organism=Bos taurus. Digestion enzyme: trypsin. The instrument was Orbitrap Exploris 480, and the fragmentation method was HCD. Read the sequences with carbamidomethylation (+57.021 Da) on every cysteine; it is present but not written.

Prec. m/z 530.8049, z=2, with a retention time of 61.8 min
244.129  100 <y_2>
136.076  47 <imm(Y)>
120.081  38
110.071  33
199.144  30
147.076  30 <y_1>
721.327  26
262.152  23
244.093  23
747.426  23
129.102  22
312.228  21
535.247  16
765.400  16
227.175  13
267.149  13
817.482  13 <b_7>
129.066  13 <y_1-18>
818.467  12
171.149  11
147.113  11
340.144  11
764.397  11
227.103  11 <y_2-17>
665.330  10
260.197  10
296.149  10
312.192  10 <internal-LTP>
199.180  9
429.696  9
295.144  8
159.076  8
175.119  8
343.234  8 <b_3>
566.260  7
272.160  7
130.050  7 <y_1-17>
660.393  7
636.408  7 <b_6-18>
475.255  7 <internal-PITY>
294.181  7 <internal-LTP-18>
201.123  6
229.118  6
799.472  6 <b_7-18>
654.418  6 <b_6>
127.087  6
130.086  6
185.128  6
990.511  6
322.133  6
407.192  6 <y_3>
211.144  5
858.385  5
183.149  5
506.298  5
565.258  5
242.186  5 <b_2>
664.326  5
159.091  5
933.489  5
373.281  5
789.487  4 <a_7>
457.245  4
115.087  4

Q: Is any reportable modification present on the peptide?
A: No modification to report.

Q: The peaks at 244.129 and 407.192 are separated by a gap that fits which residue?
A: Taking the difference yields 163.063, in agreement with tyrosine (Y), residue mass 163.063.

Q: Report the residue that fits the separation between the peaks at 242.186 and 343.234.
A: The match is threonine (T): gap 101.048, residue mass 101.048.

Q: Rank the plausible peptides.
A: KLTPITYPQ (prob. 0.99)